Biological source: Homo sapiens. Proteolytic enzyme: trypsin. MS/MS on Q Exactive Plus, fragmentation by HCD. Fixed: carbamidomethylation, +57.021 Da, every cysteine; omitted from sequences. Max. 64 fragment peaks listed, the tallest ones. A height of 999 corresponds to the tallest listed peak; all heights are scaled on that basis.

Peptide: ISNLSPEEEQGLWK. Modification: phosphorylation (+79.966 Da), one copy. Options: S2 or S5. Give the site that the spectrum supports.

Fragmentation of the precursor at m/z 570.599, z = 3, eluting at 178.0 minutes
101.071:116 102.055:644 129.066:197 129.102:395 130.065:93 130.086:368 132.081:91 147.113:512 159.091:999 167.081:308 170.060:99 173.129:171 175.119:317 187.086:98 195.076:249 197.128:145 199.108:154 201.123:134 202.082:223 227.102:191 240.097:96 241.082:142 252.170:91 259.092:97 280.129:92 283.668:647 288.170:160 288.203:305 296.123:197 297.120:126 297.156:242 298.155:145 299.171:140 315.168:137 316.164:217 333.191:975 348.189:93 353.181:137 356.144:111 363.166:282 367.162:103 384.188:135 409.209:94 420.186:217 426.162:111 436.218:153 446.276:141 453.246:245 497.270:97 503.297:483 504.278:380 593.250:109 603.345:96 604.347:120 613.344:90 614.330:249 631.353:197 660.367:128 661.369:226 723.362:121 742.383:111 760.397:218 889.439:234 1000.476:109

Site: S5. Peptide: ISNLS[Phospho]PEEEQGLWK. The modification must be on S5, not on S2, to fit b2 at 201.123 and b3 at 315.168.

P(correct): 99%
Assignments: 101.071 (imm Q), 102.055 (imm E), 129.102 (y1-H2O), 130.086 (y1-NH3), 147.113 (y1), 159.091 (imm W), 173.129 (a2), 199.108 (int(PE-CO)), 201.123 (b2), 202.082 (int(SN)), 227.102 (int(PE)), 241.082 (int(EE-H2O)), 259.092 (int(EE)), 297.156 (b3-H2O), 299.171 (int(QGL)), 315.168 (b3), 316.164 (y2-NH3), 333.191 (y2), 356.144 (int(PEE)), 436.218 (y7-H2O++), 446.276 (y3), 497.270 (b5-H3PO4), 503.297 (y4), 614.330 (y5-NH3), 631.353 (y5), 723.362 (b7-H3PO4), 742.383 (y6-H2O), 760.397 (y6), 889.439 (y7), 1000.476 (y8-H2O)